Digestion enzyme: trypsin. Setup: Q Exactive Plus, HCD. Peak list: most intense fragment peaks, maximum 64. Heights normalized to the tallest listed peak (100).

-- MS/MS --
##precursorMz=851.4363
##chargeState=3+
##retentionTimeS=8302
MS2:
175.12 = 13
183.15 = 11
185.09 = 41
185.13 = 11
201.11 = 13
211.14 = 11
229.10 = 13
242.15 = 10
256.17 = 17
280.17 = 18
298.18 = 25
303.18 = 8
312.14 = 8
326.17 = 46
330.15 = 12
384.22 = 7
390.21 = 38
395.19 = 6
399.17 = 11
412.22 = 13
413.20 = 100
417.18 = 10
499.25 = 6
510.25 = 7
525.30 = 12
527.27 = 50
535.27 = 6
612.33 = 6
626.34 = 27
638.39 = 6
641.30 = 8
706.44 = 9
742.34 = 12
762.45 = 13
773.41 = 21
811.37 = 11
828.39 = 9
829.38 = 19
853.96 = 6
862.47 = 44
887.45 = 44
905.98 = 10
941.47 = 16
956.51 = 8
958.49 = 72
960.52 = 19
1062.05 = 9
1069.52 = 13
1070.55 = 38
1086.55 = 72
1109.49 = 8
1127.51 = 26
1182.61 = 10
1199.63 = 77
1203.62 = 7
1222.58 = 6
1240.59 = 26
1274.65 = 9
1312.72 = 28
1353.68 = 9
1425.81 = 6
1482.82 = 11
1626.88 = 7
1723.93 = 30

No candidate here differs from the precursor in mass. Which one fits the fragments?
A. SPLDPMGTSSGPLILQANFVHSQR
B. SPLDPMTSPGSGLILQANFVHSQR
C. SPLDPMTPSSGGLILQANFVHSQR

B. Ion matches (b and y): 22 for A, 28 for B and 26 for C.

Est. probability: 0.95
Could also be: PSLDPMTSPGSGLILQANFVHSQR (confidence 0.05)
Ions assigned for the leading candidate:
413.20 → b4
1199.63 → y10
958.49 → y8
1086.55 → y9
527.27 → y4
326.17 → internal PLD
862.47 → y16(2+)
887.45 → y7
185.09 → b2
1070.55 → y20(2+)
390.21 → y3
1723.93 → y16
1312.72 → y11
626.34 → y5
1240.59 → b13
1127.51 → b12
298.18 → b3
773.41 → y6
829.38 → b8
280.17 → b3-18
175.12 → y1
1069.52 → y9-17
412.22 → internal PGSGL
229.10 → internal PM
201.11 → internal PM-28
525.30 → internal PGSGLI
330.15 → internal PMT
742.34 → b7
1482.82 → y13
811.37 → b8-18
183.15 → internal PL-28
211.14 → internal PL
905.98 → y17(2+)
417.18 → internal PMTS
242.15 → internal LQ
1182.61 → y10-17
1353.68 → b14
1062.05 → y20-17(2+)
641.30 → b6
956.51 → y18(2+)
303.18 → y2
312.14 → internal PMT-18
1109.49 → b12-18
1626.88 → y15
853.96 → y16-17(2+)
1222.58 → b13-18
395.19 → b4-18
535.27 → y9-17(2+)
1425.81 → y12